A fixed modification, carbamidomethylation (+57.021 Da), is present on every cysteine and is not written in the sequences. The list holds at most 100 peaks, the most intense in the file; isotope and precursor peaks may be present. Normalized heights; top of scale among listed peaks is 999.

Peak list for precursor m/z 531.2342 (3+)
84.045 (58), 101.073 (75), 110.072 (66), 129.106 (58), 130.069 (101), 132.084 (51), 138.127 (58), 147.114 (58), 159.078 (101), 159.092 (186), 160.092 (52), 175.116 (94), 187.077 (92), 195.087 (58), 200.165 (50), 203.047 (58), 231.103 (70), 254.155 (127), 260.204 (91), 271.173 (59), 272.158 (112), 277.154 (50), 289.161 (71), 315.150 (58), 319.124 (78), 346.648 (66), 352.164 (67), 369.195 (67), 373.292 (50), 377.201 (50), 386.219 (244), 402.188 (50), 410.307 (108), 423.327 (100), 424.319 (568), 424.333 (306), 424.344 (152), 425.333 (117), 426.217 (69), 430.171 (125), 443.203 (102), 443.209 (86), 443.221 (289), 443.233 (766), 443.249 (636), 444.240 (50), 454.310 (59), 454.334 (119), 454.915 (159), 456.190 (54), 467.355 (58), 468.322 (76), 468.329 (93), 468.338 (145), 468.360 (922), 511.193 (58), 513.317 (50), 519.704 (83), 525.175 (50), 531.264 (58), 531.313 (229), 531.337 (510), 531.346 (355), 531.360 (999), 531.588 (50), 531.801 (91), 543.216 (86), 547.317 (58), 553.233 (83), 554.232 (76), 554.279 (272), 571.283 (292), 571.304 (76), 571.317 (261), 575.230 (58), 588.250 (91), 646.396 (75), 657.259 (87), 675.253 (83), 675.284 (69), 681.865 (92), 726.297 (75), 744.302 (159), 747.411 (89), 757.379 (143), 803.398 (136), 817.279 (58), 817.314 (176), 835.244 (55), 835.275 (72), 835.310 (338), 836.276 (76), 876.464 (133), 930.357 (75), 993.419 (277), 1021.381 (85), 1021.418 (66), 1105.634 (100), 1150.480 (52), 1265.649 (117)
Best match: YEHGTSCWQGPNR, probability 99%
PTMs: only the fixed ones | Bonds covered: 10 of 12 | Organism: Xenopus laevis | Observed mass: 1590.681 Da | Residues the ladder does not order: Y1-H3
Peak identities: 175.116 y1, 289.161 y2, 386.219 y3, 443.233 y4, 571.304 y5, 757.379 y6, 553.233 y9^2, 430.171 b3, 588.250 b5, 675.284 b6, 835.310 b7, 1021.381 b8, 511.193 b8^2, 575.230 b9^2, 369.195 y3-NH3, 426.217 y4-NH3, 554.279 y5-NH3, 657.259 b6-H2O, 817.279 b7-H2O, 402.188 a3, 84.045 immonium E-H2O, 101.073 immonium Q, 110.072 immonium H, 159.092 immonium W, 444.240 y4 isotope

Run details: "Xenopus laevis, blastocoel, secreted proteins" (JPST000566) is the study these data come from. organism=Xenopus laevis. Peptides were generated by digestion with trypsin.